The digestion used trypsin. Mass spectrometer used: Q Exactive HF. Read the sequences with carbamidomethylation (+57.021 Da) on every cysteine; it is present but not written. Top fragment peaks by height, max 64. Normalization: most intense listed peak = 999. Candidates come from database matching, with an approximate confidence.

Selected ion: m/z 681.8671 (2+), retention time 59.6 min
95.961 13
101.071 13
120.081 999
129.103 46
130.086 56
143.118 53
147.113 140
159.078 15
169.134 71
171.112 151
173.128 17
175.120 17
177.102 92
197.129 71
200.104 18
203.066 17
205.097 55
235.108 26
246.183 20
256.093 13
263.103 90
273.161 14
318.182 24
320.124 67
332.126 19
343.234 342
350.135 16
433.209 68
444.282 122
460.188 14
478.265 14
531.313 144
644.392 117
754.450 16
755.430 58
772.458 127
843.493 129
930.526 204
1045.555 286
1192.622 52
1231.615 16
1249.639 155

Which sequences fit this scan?
LGFDSAQLSTPVK
Confidence in the match: 0.99
Not ruled out: none

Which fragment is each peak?
147.113 y1; 246.183 y2; 343.234 y3; 444.282 y4; 531.313 y5; 644.392 y6; 772.458 y7; 843.493 y8; 930.526 y9; 1045.555 y10; 1192.622 y11; 1249.639 y12; 171.112 b2; 318.182 b3; 433.209 b4; 129.103 y1-H2O; 130.086 y1-NH3; 754.450 y7-H2O; 755.430 y7-NH3; 143.118 a2; 159.078 internal SA; 169.134 internal PV-CO; 177.102 internal GF-CO; 197.129 internal PV; 200.104 internal AQ; 203.066 internal DS; 205.097 internal GF; 235.108 internal FD-CO; 263.103 internal FD; 320.124 internal GFD; 332.126 internal FDS-H2O; 350.135 internal FDS; 101.071 Imm-Q; 120.081 Imm-F

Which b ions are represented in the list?
b2, b3 and b4.

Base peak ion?
The signal at m/z 120.081 is annotated Imm-F: the immonium ion of phenylalanine.

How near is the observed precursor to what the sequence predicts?
The m/z should be 681.8668 in theory, so the error is +0.4 ppm.

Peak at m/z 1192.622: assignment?
Peak m/z 1192.622 -> y11: the last 11 residues (FDSAQLSTPVK), charge 1+.